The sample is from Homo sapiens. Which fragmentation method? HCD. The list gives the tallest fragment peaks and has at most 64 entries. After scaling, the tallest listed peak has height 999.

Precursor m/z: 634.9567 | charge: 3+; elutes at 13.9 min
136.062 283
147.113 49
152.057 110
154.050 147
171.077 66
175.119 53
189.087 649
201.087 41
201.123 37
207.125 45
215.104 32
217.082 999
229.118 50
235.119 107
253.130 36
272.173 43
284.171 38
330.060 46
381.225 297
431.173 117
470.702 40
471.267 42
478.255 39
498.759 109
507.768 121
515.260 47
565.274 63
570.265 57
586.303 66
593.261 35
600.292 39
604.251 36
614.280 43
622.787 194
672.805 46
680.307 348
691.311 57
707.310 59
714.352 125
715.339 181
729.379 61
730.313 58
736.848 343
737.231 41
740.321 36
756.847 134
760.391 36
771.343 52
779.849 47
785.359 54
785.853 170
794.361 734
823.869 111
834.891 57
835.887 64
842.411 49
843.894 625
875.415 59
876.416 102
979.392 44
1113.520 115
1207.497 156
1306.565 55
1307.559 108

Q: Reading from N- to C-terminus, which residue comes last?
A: Lysine [K].

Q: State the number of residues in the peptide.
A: 16 residues.

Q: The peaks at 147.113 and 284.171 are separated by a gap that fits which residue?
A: The peaks are 137.058 apart, matching histidine (H) with residue mass 137.059.

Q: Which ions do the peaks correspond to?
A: [(147.113, "y1 +K"), (284.171, "y2 +H"), (381.225, "y3 +P"), (729.379, "y6 +PHN"), (507.768, "y8 2+ +ER"), (565.274, "y9 2+ +D"), (622.787, "y10 2+ +D"), (680.307, "y11 2+ +D"), (736.848, "y12 2+ +I"), (794.361, "y13 2+ +D"), (843.894, "y14 2+ +V"), (217.082, "b2 +SE"), (431.173, "b4 +VD"), (498.759, "y8-H2O 2+"), (614.280, "y10-NH3 2+"), (785.359, "y13-H2O 2+"), (785.853, "y13-NH3 2+"), (834.891, "y14-H2O 2+"), (189.087, "a2"), (201.123, "internal-EV-CO"), (207.125, "internal-PH-CO"), (215.104, "internal-VD"), (229.118, "internal-EV"), (235.119, "internal-PH")]

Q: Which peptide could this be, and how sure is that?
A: SEVDIDDDERPHNPHK
Confidence: confident